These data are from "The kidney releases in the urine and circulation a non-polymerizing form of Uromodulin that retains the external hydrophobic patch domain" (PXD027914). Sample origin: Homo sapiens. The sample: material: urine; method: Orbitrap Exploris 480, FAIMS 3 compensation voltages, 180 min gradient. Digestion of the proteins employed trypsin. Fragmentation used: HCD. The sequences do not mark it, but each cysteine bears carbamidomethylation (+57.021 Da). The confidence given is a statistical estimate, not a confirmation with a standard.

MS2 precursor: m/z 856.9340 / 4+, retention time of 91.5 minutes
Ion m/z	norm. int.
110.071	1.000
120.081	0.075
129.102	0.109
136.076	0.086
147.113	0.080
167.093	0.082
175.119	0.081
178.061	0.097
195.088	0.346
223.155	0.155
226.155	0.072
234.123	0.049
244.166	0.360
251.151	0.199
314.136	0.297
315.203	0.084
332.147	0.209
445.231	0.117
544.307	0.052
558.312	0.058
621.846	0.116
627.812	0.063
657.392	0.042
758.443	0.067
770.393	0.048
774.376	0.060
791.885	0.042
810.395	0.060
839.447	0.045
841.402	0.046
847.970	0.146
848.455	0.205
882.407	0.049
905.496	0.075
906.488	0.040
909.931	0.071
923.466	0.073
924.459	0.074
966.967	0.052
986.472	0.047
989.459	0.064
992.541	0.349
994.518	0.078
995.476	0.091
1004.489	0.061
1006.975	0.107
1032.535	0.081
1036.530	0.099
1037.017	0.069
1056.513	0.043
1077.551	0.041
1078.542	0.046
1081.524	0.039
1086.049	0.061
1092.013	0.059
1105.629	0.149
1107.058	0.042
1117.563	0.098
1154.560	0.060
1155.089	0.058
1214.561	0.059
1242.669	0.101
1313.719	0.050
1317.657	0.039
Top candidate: GHHILSETELHVNDVDTDVAHISFTLTQAPK (99%)
PTMs: none
Error: +0.3 ppm
Share of listed intensity explained: 74%
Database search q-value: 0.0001
Source protein: FRAS1-related extracellular matrix protein 2 (FREM2, Q5SZK8)
Protein's organism: Homo sapiens
Measured neutral mass: 3423.707 Da
Residues the ladder does not order: G1-H2, S6-E7, T8-E9, N13-D14, D16-D18, T27-Q28
Ions assigned: 110.071 [immonium H], 244.166 [y2], 992.541 [y9], 195.088 [b2], 314.136 [b3-18], 332.147 [b3], 251.151 [int(HI)], 223.155 [int(HI-28)], 1105.629 [y10], 445.231 [b4], 621.846 [y11^2], 129.102 [y1-18], 1006.975 [b18^2], 1242.669 [y11], 1036.530 [y19^2], 1117.563 [b10], 315.203 [y3], 167.093 [a2], 147.113 [y1], 120.081 [immonium F], 905.496 [y8], 226.155 [y2-18], 758.443 [y7], 627.812 [b11^2], 1086.049 [y20^2], 1004.489 [b9], 774.376 [b7], 1154.560 [y21^2], 1092.013 [b20^2], 558.312 [b5], 544.307 [y5], 1313.719 [y12], 986.472 [b9-18], 841.402 [b15^2], 1056.513 [b19^2], 657.392 [y6], 791.885 [b14^2], 1077.551 [y29^3], 1317.657 [y24-17^2]